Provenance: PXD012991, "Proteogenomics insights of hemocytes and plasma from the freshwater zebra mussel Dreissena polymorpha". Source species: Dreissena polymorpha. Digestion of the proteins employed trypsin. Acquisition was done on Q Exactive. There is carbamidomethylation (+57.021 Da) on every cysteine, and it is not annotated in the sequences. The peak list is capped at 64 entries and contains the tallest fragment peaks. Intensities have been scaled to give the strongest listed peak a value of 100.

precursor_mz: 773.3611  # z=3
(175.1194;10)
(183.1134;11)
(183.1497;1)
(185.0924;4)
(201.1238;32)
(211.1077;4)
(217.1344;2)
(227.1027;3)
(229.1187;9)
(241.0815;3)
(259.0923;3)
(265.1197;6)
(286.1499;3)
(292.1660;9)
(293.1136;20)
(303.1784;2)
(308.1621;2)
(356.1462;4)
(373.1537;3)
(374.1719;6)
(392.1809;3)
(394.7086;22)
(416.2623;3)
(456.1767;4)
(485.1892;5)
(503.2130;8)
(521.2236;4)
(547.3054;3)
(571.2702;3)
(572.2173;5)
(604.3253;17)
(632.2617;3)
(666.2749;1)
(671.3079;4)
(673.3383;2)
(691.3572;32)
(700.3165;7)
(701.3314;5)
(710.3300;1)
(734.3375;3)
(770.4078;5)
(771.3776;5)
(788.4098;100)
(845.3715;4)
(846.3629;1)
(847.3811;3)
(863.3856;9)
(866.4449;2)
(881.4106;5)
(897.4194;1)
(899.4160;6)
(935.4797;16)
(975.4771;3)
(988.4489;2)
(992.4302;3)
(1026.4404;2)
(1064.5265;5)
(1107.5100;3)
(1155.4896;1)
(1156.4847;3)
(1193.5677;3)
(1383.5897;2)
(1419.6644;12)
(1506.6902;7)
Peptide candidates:
* EVYEYKSPEEEFPSGMLQR [99%]
Theoretical neutral mass: 2317.0573 Da
Error: +1.8 ppm
Bond coverage: 15 of 18
Protein's organism: Dreissena polymorpha
Residues the ladder does not order: E1-V2, Y5-K6, P8-E9
Interpreted peaks:
175.1194,y1 +R
303.1784,y2 +Q
416.2623,y3 +L
547.3054,y4 +M
604.3253,y5 +G
691.3572,y6 +S
788.4098,y7 +P
394.7086,y7^2+
935.4797,y8 +F
1064.5265,y9 +E
1193.5677,y10 +E
1419.6644,y12 +PE
710.3300,y12^2+
1506.6902,y13 +S
229.1187,b2 +EV
392.1809,b3 +Y
521.2236,b4 +E
899.4160,b7 +YKS
1383.5897,b11
286.1499,y2-NH3
771.3776,y7-NH3
701.3314,y12-H2O^2+
211.1077,b2-H2O
374.1719,b3-H2O
503.2130,b4-H2O
666.2749,b5-H2O
881.4106,b7-H2O
1107.5100,b9-H2O
201.1238,a2
185.0924,int. SP
227.1027,int. PE
241.0815,int. EE-H2O
259.0923,int. EE
265.1197,int. YE-CO
292.1660,int. YK
293.1136,int. YE
356.1462,int. PEE
373.1537,int. PSGM
456.1767,int. YEY
485.1892,int. PEEE
632.2617,int. PEEEF